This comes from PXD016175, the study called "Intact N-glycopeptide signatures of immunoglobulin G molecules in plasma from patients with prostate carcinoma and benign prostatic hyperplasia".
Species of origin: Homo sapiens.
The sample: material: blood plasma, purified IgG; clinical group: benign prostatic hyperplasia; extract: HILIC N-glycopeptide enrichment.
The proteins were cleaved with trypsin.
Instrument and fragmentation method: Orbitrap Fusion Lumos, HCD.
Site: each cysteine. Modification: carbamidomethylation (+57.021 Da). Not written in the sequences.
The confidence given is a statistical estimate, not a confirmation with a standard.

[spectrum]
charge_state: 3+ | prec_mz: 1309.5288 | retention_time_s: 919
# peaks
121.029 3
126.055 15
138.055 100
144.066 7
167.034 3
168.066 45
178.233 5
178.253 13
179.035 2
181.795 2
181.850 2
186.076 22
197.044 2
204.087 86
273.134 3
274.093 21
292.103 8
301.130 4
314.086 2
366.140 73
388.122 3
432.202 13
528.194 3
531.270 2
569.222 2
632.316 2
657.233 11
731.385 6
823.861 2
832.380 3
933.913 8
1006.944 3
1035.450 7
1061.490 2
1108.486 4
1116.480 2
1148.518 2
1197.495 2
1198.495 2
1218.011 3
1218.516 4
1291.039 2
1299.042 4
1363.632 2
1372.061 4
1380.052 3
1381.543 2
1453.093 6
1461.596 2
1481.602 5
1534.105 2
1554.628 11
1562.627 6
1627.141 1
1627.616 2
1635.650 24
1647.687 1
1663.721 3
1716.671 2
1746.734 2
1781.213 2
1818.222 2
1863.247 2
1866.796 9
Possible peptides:
1. HYTN[Glycan:HexNAc5Hex5Fuc1NeuAc1]SSQDVTVPCR, 90%
Modifications: an N-glycan of composition HexNAc5Hex5Fuc1NeuAc1 on N4; Theoretical neutral mass: 3925.5563 Da; Error: +2.1 ppm; Explained intensity: 75%; Precursor neutral mass: 3925.565 Da
Marked peaks:
ion	m/z
y3	432.20
y4	531.27
y5	632.32
y6	731.39
y9	1061.49
y10	1148.52
y12	1363.63
b2	301.13
a2	273.13
ox HexNAc fragment	138.06
ox HexNAc fragment	144.07
ox HexNAc-2H2O	168.07
ox HexNAc-H2O	186.08
ox HexNAc	204.09
ox NeuAc-H2O	274.09
ox NeuAc	292.10
ox HexHexNAc	366.14
ox Hex2HexNAc	528.19
ox HexHexNAcNeuAc	657.23
Y0²⁺	832.38
Y1²⁺	933.91
Y1+Fuc²⁺	1006.94
Y2²⁺	1035.45
Y2+Fuc²⁺	1108.49
Y4²⁺	1197.50
Y0	1663.72
Y1	1866.80